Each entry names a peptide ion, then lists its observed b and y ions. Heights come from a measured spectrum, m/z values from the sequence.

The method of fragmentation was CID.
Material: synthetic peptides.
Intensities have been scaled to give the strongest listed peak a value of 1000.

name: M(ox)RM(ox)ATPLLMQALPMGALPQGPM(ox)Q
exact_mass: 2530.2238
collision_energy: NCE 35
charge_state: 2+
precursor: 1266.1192
mz: [391.165, 448.186, 451.179, 522.216, 576.245, 623.264, 673.297, 695.356, 720.317, 786.381, 809.403, 833.401, 837.914, 857.419, 873.432, 914.440, 946.485, 978.501, 1042.530, 1045.480, 1077.525, 1119.567, 1142.533, 1192.601, 1193.085, 1205.584, 1255.617, 1276.621, 1326.654, 1389.705, 1454.713, 1486.758, 1585.754, 1617.798, 1674.820, 1698.838, 1745.857, 1811.922, 1858.941, 1908.974, 1955.994]
ab: [14, 50, 5, 15, 13, 51, 635, 2, 19, 118, 8, 47, 15, 27, 40, 95, 52, 33, 28, 36, 113, 117, 1000, 230, 230, 107, 58, 31, 90, 818, 44, 9, 31, 81, 29, 40, 117, 17, 652, 90, 19]
ann: ["y3", "y4", "b3", "b4", "y5", "b5", "y6", "b12^2", "b6", "y7", "b14^2", "b7", "b15^2", "y8", "b16^2", "y9", "b8", "b18^2", "b19^2", "y10", "b9", "b21^2", "y11", "y22^2", "b22^2", "b10", "y12", "b11", "y13", "b12", "y14", "b13", "y15", "b14", "b15", "y16", "b16", "y17", "b17", "y18", "b18"]

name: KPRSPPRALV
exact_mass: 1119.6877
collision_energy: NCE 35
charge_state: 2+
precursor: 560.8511
mz: [226.155, 231.170, 278.184, 302.207, 326.711, 332.200, 370.227, 382.256, 410.251, 445.770, 448.277, 458.309, 469.288, 496.804, 502.312, 555.361, 566.341, 652.414, 663.394, 739.446, 819.495, 890.532, 895.547, 992.600]
ab: [26, 15, 11, 30, 12, 30, 34, 57, 325, 150, 417, 377, 173, 424, 1000, 37, 11, 319, 13, 471, 10, 6, 45, 25]
ann: ["b2", "y2", "y5^2", "y3", "y6^2", "b6^2", "y7^2", "b3", "b7^2", "b8^2", "y8^2", "y4", "b4", "y9^2", "b9^2", "y5", "b5", "y6", "b6", "y7", "b7", "b8", "y8", "y9"]

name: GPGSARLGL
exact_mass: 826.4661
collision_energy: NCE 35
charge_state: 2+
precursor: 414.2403
mz: [132.102, 155.081, 189.123, 212.103, 263.640, 265.176, 299.135, 302.207, 308.692, 320.182, 337.203, 348.693, 370.172, 385.730, 458.309, 526.273, 529.346, 616.378, 639.357, 673.399, 696.379, 770.452]
ab: [49, 233, 94, 117, 11, 4, 182, 61, 8, 47, 60, 266, 79, 589, 191, 117, 598, 247, 170, 1000, 118, 3]
ann: ["y1", "b2", "y2", "b3", "b6^2", "y5^2", "b4", "y3", "y6^2", "b7^2", "y7^2", "b8^2", "b5", "y8^2", "y4", "b6", "y5", "y6", "b7", "y7", "b8", "y8"]

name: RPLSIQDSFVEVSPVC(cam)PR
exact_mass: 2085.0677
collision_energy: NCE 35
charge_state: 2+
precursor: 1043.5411
mz: [367.245, 432.202, 454.277, 521.771, 522.777, 531.271, 567.361, 572.311, 595.305, 628.324, 636.833, 686.367, 695.420, 696.335, 715.356, 760.364, 778.409, 810.447, 814.424, 827.944, 860.422, 897.479, 907.959, 916.964, 943.467, 956.485, 1044.547, 1143.616, 1189.603, 1272.658, 1276.635, 1371.727, 1391.662, 1458.759, 1519.721, 1555.812, 1654.880, 1719.837, 1814.911, 1832.921, 1911.963, 1929.974]
ab: [2, 10, 8, 3, 11, 3, 7, 7, 6, 66, 9, 2, 40, 20, 58, 3, 2, 706, 235, 4, 8, 28, 7, 7, 43, 12, 1, 38, 37, 152, 1000, 63, 51, 61, 25, 3, 38, 41, 29, 124, 15, 59]
ann: ["b3", "y3", "b4", "y9^2", "b9^2", "y4", "b5", "b10^2", "y10^2", "y5", "b11^2", "b12^2", "b6", "y12^2", "y6", "y13^2", "b14^2", "b7", "y7", "b15^2", "y15^2", "b8", "b16^2", "y16^2", "y8", "b17^2", "b9", "b10", "y10", "b11", "y11", "b12", "y12", "b13", "y13", "b14", "b15", "y15", "b16", "y16", "b17", "y17"]

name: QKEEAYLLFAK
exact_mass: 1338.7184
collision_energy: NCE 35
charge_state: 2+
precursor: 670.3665
mz: [218.150, 257.161, 296.197, 365.218, 386.203, 413.247, 478.302, 488.261, 515.246, 542.290, 561.795, 586.283, 591.386, 597.314, 606.337, 749.346, 754.450, 825.487, 862.430, 954.529, 975.515, 1083.572, 1122.583, 1193.620, 1211.667]
ab: [102, 38, 8, 352, 60, 7, 312, 20, 48, 33, 21, 52, 385, 122, 256, 38, 568, 532, 41, 473, 94, 1000, 60, 95, 50]
ann: ["y2", "b2", "y5^2", "y3", "b3", "y7^2", "y4", "b8^2", "b4", "y9^2", "b9^2", "b5", "y5", "b10^2", "y10^2", "b6", "y6", "y7", "b7", "y8", "b8", "y9", "b9", "b10", "y10"]

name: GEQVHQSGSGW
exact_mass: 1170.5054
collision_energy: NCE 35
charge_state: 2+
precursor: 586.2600
mz: [187.071, 205.097, 262.119, 276.132, 315.130, 340.162, 349.151, 379.664, 383.678, 406.172, 412.188, 414.198, 429.199, 455.704, 484.215, 493.204, 493.228, 551.257, 557.749, 621.263, 679.316, 758.322, 766.348, 823.369, 857.390, 910.401, 967.423, 985.449, 1114.491]
ab: [94, 375, 653, 9, 300, 3, 173, 4, 2, 259, 10, 248, 8, 21, 319, 931, 931, 340, 18, 211, 332, 742, 611, 423, 303, 772, 1000, 198, 1]
ann: ["b2", "y1", "y2", "b5^2", "b3", "b6^2", "y3", "y7^2", "b7^2", "y4", "b8^2", "b4", "y8^2", "b9^2", "b10^2", "y5", "y9^2", "b5", "y10^2", "y6", "b6", "y7", "b7", "b8", "y8", "b9", "b10", "y9", "y10"]

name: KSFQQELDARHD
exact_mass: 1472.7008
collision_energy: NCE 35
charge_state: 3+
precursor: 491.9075
mz: [182.105, 214.106, 216.134, 246.134, 249.625, 271.104, 307.138, 310.164, 363.680, 374.685, 427.205, 428.201, 431.227, 491.261, 492.231, 498.242, 524.259, 556.260, 602.309, 613.269, 619.320, 629.794, 670.839, 673.310, 726.353, 748.362, 855.396, 861.446, 976.473, 983.454, 1047.510, 1111.513, 1203.612]
ab: [2, 5, 12, 10, 226, 33, 42, 13, 127, 45, 57, 47, 16, 2, 1, 127, 5, 36, 122, 432, 57, 187, 194, 1000, 143, 153, 110, 12, 63, 10, 1, 1, 1]
ann: ["b3^2", "y3^2", "b2", "b4^2", "y4^2", "y2", "y5^2", "b5^2", "y6^2", "b6^2", "y3", "y7^2", "b7^2", "b4", "y8^2", "y4", "b9^2", "y9^2", "b10^2", "y5", "b5", "y10^2", "b11^2", "y11^2", "y6", "b6", "y7", "b7", "b8", "y8", "b9", "y9", "b10"]

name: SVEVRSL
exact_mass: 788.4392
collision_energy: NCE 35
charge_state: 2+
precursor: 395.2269
mz: [132.102, 187.108, 219.134, 286.164, 302.177, 316.150, 329.680, 351.711, 375.235, 415.219, 474.303, 571.320, 603.346, 658.352, 702.414]
ab: [4, 307, 11, 1, 30, 66, 2, 14, 50, 20, 145, 15, 1000, 12, 1]
ann: ["y1", "b2", "y2", "b5^2", "y5^2", "b3", "b6^2", "y6^2", "y3", "b4", "y4", "b5", "y5", "b6", "y6"]

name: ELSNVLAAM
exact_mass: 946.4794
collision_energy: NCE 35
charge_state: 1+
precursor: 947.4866
mz: [292.133, 330.166, 405.217, 444.209, 504.285, 543.277, 618.328, 656.361, 705.360, 727.398, 798.436, 818.444]
ab: [1, 2, 12, 7, 16, 153, 13, 193, 23, 438, 1000, 1]
ann: ["y3", "b3", "y4", "b4", "y5", "b5", "y6", "b6", "y7", "b7", "b8", "y8"]

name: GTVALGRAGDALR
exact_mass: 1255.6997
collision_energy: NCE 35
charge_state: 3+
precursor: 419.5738
mz: [159.076, 175.119, 180.124, 258.145, 266.148, 288.203, 301.666, 328.198, 329.182, 359.240, 363.716, 379.717, 392.227, 408.228, 442.266, 449.741, 464.770, 474.267, 485.259, 499.287, 500.288, 531.289, 541.801, 549.823, 600.346, 602.326, 655.389, 726.426, 758.427, 783.447]
ab: [83, 28, 1, 65, 6, 20, 34, 65, 171, 33, 104, 50, 75, 837, 314, 36, 448, 32, 32, 29, 1000, 96, 9, 651, 9, 29, 11, 6, 1, 2]
ann: ["b2", "y1", "y3^2", "b3", "y5^2", "y2", "y6^2", "b7^2", "b4", "y3", "b8^2", "y7^2", "b9^2", "y8^2", "b5", "b10^2", "y9^2", "y4", "b11^2", "b6", "y10^2", "y5", "b12^2", "y11^2", "y12^2", "y6", "b7", "b8", "y7", "b9"]